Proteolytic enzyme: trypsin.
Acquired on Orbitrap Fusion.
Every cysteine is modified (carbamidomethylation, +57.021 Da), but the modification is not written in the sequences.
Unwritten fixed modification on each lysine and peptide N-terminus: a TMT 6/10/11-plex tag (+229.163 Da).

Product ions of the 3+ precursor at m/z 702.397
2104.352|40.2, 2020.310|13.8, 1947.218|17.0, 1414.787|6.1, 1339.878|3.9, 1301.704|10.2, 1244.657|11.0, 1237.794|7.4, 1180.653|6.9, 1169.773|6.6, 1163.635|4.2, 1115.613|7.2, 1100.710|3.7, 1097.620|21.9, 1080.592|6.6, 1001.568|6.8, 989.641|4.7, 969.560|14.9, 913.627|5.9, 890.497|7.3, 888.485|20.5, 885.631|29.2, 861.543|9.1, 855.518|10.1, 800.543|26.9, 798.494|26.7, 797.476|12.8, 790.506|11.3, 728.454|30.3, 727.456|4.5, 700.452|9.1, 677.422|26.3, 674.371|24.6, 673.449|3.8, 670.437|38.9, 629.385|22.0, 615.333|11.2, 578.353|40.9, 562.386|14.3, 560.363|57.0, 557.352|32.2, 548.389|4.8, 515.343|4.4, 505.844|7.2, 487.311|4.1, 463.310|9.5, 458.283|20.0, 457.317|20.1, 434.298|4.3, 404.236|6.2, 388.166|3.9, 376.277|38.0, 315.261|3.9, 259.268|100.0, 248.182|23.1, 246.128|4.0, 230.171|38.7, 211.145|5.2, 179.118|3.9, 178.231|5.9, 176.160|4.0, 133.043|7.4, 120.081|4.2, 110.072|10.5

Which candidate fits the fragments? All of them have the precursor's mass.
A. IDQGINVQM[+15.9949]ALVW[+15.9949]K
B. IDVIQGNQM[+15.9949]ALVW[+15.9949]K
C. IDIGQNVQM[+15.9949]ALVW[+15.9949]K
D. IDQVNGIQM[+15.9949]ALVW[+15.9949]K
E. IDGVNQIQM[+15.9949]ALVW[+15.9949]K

Best fit: B

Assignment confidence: fairly confident, 90%
What each peak is: whole tag = 230.171 | a1 = 315.261 | y1 = 376.277 | b2 = 458.283 | b3 = 557.352 | y2 = 578.353 | b4 = 670.437 | y3 = 677.422 | y4 = 790.506 | b5 = 798.494 | b6 = 855.518 | y5 = 861.543 | b7 = 969.560 | b8-NH3 = 1080.592 | b8 = 1097.620 | b9-CH4SO = 1180.653 | b9 = 1244.657